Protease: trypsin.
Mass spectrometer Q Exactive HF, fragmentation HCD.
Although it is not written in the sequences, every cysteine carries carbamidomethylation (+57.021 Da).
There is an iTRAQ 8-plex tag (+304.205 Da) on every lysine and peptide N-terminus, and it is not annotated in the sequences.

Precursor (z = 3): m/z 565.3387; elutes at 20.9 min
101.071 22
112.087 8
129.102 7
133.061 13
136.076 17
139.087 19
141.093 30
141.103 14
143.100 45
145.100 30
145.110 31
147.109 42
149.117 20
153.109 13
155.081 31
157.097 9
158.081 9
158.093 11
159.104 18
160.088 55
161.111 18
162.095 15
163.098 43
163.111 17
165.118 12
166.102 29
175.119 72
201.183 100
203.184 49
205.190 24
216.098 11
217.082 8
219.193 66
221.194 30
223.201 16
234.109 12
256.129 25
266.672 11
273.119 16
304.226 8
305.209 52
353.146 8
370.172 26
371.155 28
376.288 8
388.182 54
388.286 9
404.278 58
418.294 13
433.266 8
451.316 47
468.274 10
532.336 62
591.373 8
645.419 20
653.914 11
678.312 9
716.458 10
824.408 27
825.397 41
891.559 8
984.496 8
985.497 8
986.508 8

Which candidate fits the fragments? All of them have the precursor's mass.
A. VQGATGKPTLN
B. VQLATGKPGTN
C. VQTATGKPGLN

Candidate B. Matched b and y ions: 3 for A, 8 for B and 3 for C.

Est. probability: 99%
Identified fragments: 532.34 -> b2+; 404.28 -> b1+; 388.18 -> y4+; 305.21 -> tag ion; 371.16 -> y4-NH3+; 370.17 -> y4-H2O+; 256.13 -> int. PGT; 101.07 -> immonium Q; 645.42 -> b3+; 273.12 -> y3-H2O+; 133.06 -> y1+; 234.11 -> y2+; 653.91 -> b7++; 216.10 -> y2-H2O+; 716.46 -> b4+; 591.37 -> int. TGK; 376.29 -> a1+; 217.08 -> y2-NH3+